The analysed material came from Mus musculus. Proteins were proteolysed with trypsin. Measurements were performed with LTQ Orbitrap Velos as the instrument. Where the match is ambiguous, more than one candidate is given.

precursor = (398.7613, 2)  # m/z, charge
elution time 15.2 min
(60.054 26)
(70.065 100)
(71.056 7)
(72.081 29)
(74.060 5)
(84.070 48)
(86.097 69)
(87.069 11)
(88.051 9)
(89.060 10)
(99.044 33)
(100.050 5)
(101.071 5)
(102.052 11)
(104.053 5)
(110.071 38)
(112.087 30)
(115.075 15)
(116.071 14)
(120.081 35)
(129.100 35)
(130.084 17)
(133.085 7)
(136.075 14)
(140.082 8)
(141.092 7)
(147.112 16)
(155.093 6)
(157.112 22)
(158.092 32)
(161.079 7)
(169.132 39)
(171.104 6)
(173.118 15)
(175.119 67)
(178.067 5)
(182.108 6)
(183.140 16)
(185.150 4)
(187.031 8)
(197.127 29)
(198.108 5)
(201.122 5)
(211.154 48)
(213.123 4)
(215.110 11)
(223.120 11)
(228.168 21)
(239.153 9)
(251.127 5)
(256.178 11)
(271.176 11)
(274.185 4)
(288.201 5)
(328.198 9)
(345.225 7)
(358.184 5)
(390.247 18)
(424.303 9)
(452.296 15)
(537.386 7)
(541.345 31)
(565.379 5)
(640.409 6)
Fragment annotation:
70.07	immonium P
86.10	immonium L/I
175.12	y1
158.09	y1-NH3
541.35	y5
112.09	immonium R-NH3
72.08	immonium V
390.25	prec-NH3++
452.30	b4
256.18	b2
215.11	y2-NH3
271.18	y5++
424.30	a4
328.20	y3-NH3
239.15	b2-NH3
345.23	y3
537.39	a5
640.41	y6
565.38	b5
274.19	b5-H2O++
ID: RVPVLGR, 99%
Modifications: none; Elemental formula: C35H65N13O8; Monoisotopic mass: 795.5079 Da; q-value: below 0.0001; From protein: Leucine--tRNA ligase, cytoplasmic (Lars1, Q8BMJ2); Position in protein: 1129-1135